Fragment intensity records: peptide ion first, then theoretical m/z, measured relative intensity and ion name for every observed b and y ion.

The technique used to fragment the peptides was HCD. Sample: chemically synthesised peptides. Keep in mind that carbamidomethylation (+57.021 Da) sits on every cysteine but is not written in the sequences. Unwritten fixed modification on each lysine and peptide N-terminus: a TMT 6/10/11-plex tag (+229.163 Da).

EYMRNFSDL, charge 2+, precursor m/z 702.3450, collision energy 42
(132.102 14.0) = y1
(247.129 13.0) = y2
(334.161 2.0) = y3
(359.213 62.0) = b1
(405.212 36.0) = b4(2+)
(462.234 13.0) = b5(2+)
(522.276 100.0) = b2
(535.768 6.0) = b6(2+)
(579.284 13.0) = b7(2+)
(636.798 46.0) = b8(2+)
(653.317 65.0) = b3
(751.373 5.0) = y6
(809.418 6.0) = b4
(882.414 7.0) = y7
(1045.477 18.0) = y8

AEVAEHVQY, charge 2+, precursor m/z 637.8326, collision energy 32
(182.081 1.0) = y1
(310.140 5.0) = y2
(409.208 1.0) = y3
(430.250 4.0) = b2
(433.732 100.0) = b6(2+)
(483.266 22.0) = b7(2+)
(529.318 6.0) = b3
(546.267 2.0) = y4
(547.296 22.0) = b8(2+)
(600.355 14.0) = b4
(729.398 92.0) = b5
(866.457 28.0) = b6
(965.525 8.0) = b7

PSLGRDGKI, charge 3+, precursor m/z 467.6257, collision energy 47
(132.102 12.0) = y1
(327.223 4.0) = b1
(370.734 6.0) = b5(2+)
(414.255 100.0) = b2
(428.248 8.0) = b6(2+)
(489.360 15.0) = y2
(494.311 4.0) = y7(2+)
(527.339 24.0) = b3
(537.827 5.0) = y8(2+)
(546.381 46.0) = y3
(584.361 20.0) = b4
(661.408 28.0) = y4
(874.531 4.0) = y6
(912.510 14.0) = b7